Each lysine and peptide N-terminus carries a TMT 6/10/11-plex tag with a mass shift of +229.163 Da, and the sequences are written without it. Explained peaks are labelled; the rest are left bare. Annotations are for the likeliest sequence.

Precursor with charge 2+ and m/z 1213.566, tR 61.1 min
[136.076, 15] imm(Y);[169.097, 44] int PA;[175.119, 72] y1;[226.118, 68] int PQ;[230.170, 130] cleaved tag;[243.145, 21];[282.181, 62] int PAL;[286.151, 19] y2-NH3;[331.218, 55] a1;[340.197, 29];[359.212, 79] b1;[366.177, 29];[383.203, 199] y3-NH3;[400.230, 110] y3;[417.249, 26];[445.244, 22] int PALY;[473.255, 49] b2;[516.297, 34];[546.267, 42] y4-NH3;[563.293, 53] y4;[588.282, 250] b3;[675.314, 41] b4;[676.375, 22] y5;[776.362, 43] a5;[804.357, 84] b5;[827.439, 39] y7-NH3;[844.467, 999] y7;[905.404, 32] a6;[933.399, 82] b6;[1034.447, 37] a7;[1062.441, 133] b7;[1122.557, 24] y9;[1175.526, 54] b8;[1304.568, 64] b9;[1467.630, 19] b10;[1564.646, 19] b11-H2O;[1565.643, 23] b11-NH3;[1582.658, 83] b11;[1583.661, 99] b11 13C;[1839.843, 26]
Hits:
1. ENDSEEELEYDPALYPQR, 99%
Share of listed intensity explained: 95%
Bonds covered: 15 of 17
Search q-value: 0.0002
Residues the ladder does not order: P12-A13, P16-Q17

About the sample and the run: The sample under study is from Drosophila melanogaster. Protein digestion was performed with trypsin. Which instrument and fragmentation? Orbitrap Fusion and HCD.